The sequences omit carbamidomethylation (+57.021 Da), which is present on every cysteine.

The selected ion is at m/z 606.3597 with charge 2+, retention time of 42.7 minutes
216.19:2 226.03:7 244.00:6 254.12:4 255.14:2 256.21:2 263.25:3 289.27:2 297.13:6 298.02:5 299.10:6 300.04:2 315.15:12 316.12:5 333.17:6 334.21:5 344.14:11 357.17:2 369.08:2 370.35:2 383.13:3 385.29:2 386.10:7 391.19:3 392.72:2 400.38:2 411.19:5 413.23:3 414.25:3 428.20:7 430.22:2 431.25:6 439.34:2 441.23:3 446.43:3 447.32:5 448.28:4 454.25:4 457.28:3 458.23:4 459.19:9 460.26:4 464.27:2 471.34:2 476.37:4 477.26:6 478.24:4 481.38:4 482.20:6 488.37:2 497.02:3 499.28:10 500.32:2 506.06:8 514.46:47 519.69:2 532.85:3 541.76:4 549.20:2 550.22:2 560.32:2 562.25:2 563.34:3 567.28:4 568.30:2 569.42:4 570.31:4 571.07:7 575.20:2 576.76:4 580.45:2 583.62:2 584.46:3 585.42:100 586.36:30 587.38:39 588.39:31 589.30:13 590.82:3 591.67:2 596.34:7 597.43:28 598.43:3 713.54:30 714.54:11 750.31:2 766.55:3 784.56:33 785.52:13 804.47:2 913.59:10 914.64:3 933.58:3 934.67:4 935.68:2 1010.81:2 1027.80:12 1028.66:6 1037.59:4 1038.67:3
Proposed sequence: AINEAKPSLIR
Posterior probability: 99%
Other contenders: -
Formula: C53H94N16O16; Calculated monoisotopic mass: 1210.7034 Da; Error: +1.2 ppm; Share of listed intensity explained: 49%; Bonds covered: 7 of 10; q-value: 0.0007; Source protein: Metal-dependent carboxypeptidase (HNR31_002281, A0A7V9Z7J1); Residues: 339-349; Taxon: Thermaerobacillus caldiproteolyticus; Stretches of unproven order: A1-I2, S8-I10
Fragment matches:
b4-17: 411.19
b4: 428.20
y4: 488.37
b5: 499.28
b5 iso1: 500.32
y9^2+: 514.46
y5: 585.42
y5 iso1: 586.36
prec-18^2+: 597.43
y6: 713.54
y6 iso1: 714.54
y7-18: 766.55
y7: 784.56
y7 iso1: 785.52
y8: 913.59
y8 iso1: 914.64
y9: 1027.80
y9 iso1: 1028.66
b10: 1037.59
b10 iso1: 1038.67

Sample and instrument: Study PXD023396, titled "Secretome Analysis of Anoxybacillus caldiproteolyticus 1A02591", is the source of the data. The origin of the sample is Thermaerobacillus caldiproteolyticus. Sample conditions: strain: 1A02591; material: culture supernatant (secretome); medium: casein medium (0.3% casein, 0.2% yeast extract, artificial seawater, pH 7.5); time: 12 h growth at 55°C; extract: TCA/acetone precipitated proteins, trypsin digest; genome: JAEILW000000000. Digestion: trypsin. The fragmentation method was CID, and the measurements were made on LTQ Orbitrap Elite. Fragment masses are of low resolution, good to about 0.5 m/z.